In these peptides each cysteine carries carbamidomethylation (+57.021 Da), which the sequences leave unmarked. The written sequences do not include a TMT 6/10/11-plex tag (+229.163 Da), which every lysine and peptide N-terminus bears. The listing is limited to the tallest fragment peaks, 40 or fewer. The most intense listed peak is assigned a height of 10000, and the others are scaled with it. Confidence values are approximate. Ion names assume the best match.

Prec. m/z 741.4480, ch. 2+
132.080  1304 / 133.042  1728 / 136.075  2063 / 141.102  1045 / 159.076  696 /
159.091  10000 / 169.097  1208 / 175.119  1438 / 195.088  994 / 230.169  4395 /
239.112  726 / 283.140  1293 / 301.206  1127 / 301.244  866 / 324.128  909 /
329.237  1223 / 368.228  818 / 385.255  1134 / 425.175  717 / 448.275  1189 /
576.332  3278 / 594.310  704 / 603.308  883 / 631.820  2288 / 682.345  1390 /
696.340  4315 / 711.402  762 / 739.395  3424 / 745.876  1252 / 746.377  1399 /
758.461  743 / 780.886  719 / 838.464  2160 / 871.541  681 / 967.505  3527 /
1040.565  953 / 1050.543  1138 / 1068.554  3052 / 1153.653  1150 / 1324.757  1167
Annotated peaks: 175.119 y1 | 230.169 intact tag | 301.244 a1 | 329.237 b1 | 368.228 y3-NH3 | 385.255 y3 | 758.461 b5 | 871.541 b6 | 1040.565 y9 | 1153.653 y10
Best hit: VLQTSLPEPLR [90%]
Modifications: only the fixed ones
Chemical formula: C64[13C]4H117N16[15N]O19
Monoisotopic mass: 1480.8816 Da
Matched intensity: 19%
Bonds covered: 6 of 10
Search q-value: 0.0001
Source protein: Disintegrin and metalloproteinase domain-containing protein 15 (ADAM15, Q13444)
Location: 60-70
Organism: Homo sapiens
Measured neutral mass: 1480.881 Da

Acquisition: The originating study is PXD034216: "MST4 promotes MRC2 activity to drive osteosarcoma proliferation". The sample was prepared from Homo sapiens. Conditions of this sample: strain: SaOS-2; material: osteosarcoma cells; tmt mix: MST4 overexpression and empty vector control, three replicates each. Digestion: trypsin. The spectra come from Orbitrap Fusion, and fragmentation was by HCD.